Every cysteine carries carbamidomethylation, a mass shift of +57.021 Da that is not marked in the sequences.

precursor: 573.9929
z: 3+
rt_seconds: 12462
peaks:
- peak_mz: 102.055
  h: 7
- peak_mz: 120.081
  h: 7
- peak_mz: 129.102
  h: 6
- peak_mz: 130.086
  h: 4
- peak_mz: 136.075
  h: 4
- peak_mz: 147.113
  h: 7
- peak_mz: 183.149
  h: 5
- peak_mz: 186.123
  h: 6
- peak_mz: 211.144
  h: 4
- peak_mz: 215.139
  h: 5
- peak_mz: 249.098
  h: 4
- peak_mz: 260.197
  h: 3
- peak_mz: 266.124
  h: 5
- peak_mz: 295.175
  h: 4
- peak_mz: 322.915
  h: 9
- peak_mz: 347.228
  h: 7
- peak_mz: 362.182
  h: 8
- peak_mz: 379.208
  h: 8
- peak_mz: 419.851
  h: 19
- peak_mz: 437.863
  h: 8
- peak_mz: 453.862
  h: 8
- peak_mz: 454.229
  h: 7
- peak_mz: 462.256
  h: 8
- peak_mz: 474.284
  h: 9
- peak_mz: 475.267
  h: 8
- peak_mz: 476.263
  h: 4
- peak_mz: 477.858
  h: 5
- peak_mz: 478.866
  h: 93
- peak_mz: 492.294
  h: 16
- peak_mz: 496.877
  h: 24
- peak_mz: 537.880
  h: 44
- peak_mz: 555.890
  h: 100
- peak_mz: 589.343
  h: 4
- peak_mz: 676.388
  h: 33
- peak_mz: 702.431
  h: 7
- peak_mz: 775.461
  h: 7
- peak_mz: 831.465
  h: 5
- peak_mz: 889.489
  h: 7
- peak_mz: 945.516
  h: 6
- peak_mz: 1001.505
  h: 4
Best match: QHIIPLENVTIDSIK (confident)
Modified residues: none | Chemical formula: C77H130N20O24 | Calculated monoisotopic mass: 1718.9567 Da | Precursor mass error: +0.1 ppm | Bond coverage: 12 of 14 | Protein: Pleckstrin homology domain-containing family F member 2 (PLEKHF2, Q9H8W4) | Measured neutral mass: 1718.957 Da
Marked peaks: 147.113 -> y(1) | 260.197 -> y(2) | 347.228 -> y(3) | 462.256 -> y(4) | 676.388 -> y(6) | 775.461 -> y(7) | 889.489 -> y(8) | 266.124 -> b(2) | 379.208 -> b(3) | 492.294 -> b(4) | 589.343 -> b(5) | 295.175 -> b(5)^2 | 702.431 -> b(6) | 831.465 -> b(7) | 945.516 -> b(8) | 129.102 -> y(1)-H2O | 130.086 -> y(1)-NH3 | 1001.505 -> y(9)-NH3 | 249.098 -> b(2)-NH3 | 362.182 -> b(3)-NH3 | 474.284 -> b(4)-H2O | 475.267 -> b(4)-NH3 | 454.229 -> int. PLEN | 102.055 -> immonium E

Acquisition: organism=Homo sapiens. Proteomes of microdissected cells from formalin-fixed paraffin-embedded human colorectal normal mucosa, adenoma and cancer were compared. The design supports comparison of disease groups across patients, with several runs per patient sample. Recorded for this sample: material: colorectal tissue, microdissected cells (FFPE); clinical group: cancer. Enzyme: trypsin. MS/MS fragmentation: HCD.